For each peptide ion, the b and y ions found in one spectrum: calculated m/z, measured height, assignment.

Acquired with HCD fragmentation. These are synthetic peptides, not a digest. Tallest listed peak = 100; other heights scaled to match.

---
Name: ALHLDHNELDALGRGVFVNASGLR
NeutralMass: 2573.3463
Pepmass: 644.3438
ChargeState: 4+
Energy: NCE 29
productMz: [175.119, 185.128, 216.632, 252.150, 309.172, 322.187, 344.182, 345.224, 358.706, 401.204, 432.257, 435.271, 465.725, 503.294, 522.267, 538.278, 550.298, 579.781, 588.336, 615.299, 616.847, 617.337, 620.323, 653.346, 671.841, 673.389, 675.692, 687.357, 691.361, 700.352, 708.907, 714.035, 715.040, 716.405, 751.729, 766.421, 778.402, 797.416, 801.400, 806.913, 822.963, 856.447, 863.473, 887.484, 929.982, 944.505, 979.516, 1013.035, 1019.563, 1036.537, 1043.527, 1070.548]
ab: [8, 7, 1, 1, 2, 20, 6, 10, 2, 22, 30, 3, 76, 22, 16, 3, 6, 27, 2, 15, 24, 57, 7, 2, 3, 24, 7, 10, 4, 6, 44, 6, 3, 6, 17, 100, 2, 30, 2, 2, 45, 12, 4, 18, 21, 9, 10, 2, 1, 4, 1, 3]
ion: ["y1", "b2", "y4 2+", "y5 2+", "y6 2+", "b3", "b6 2+", "y3", "y7 2+", "b7 2+", "y4", "b4", "b8 2+", "y5", "b9 2+", "b15 3+", "b5", "b10 2+", "y11 2+", "b11 2+", "y12 2+", "y6", "b17 3+", "b18 3+", "b12 2+", "y13 2+", "y19 3+", "b6", "b19 3+", "b13 2+", "y14 2+", "y20 3+", "b20 3+", "y7", "y21 3+", "y15 2+", "b14 2+", "y22 3+", "b7", "b15 2+", "y16 2+", "b16 2+", "y8", "y17 2+", "b17 2+", "y18 2+", "b18 2+", "y19 2+", "y10", "b19 2+", "b9", "y20 2+"]

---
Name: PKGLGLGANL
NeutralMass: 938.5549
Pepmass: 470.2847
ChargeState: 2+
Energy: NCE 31
productMz: [132.102, 226.155, 246.145, 283.176, 312.197, 317.182, 347.716, 374.203, 396.261, 404.737, 453.282, 544.309, 566.366, 623.388, 694.425, 808.468, 842.509]
ab: [50, 46, 55, 13, 2, 4, 8, 6, 24, 34, 25, 5, 66, 53, 100, 77, 12]
ion: ["y1", "b2", "y2", "b3", "b7 2+", "y3", "b8 2+", "y4", "b4", "b9 2+", "b5", "y6", "b6", "b7", "b8", "b9", "y9"]

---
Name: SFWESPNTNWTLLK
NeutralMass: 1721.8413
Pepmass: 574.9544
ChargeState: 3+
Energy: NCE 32
productMz: [147.113, 187.144, 235.108, 260.197, 373.281, 421.187, 474.329, 543.801, 550.230, 587.317, 637.262, 660.408, 774.451, 875.499, 989.541, 1086.594, 1173.626]
ab: [85, 7, 100, 52, 26, 15, 41, 7, 15, 7, 7, 33, 19, 7, 7, 15, 7]
ion: ["y1", "y3 2+", "b2", "y2", "y3", "b3", "y4", "y9 2+", "b4", "y10 2+", "b5", "y5", "y6", "y7", "y8", "y9", "y10"]